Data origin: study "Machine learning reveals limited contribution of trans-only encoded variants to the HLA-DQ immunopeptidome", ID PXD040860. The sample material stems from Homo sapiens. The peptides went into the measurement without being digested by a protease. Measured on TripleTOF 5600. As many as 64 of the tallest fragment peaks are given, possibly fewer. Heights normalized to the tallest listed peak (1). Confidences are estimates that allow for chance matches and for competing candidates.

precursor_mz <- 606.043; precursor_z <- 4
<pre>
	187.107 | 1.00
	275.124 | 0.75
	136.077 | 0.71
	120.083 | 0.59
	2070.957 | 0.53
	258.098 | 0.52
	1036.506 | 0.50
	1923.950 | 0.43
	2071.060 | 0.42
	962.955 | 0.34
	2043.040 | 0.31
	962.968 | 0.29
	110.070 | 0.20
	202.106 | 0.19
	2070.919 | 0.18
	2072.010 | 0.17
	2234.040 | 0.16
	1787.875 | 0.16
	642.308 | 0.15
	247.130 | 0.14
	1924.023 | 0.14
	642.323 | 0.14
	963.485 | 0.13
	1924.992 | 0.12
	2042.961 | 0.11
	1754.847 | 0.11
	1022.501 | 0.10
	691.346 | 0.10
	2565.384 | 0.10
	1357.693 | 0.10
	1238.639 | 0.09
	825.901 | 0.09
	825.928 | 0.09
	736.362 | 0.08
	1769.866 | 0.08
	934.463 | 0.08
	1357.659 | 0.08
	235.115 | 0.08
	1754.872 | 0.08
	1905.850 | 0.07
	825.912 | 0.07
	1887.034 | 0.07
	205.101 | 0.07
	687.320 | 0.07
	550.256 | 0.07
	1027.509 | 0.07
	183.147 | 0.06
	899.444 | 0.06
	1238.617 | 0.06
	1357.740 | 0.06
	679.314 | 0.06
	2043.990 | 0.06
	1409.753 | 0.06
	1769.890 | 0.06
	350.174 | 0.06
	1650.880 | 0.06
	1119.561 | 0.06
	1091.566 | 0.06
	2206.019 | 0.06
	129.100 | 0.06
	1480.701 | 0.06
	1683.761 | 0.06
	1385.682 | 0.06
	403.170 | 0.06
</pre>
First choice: HHPISDHEATLRCWALGFYPA
ID confidence: 0.50
Other possibilities: HHPLSDHEATLRCWALGFYPA (prob. 0.50)
The sequence fits with Ile and with Leu.
Precursor neutral mass: 2420.143 Da
Peak assignments for the first candidate: [(110.070, "imm H"), (120.083, "imm F"), (136.077, "imm Y"), (187.107, "y_2"), (205.101, "int(GF)"), (247.130, "a_2"), (275.124, "b_2"), (350.174, "y_3"), (642.308, "b_17³⁺"), (679.314, "int(PISDHE)"), (687.320, "b_6"), (691.346, "b_18³⁺"), (934.463, "b_16²⁺"), (962.968, "b_17²⁺"), (963.485, "b_17²⁺ iso1"), (1027.509, "y_9"), (1036.506, "b_18²⁺"), (1238.617, "b_11"), (1480.701, "b_13-NH3"), (1683.761, "b_14"), (1754.847, "b_15"), (1924.992, "b_17"), (2043.990, "a_18"), (2072.010, "b_18")]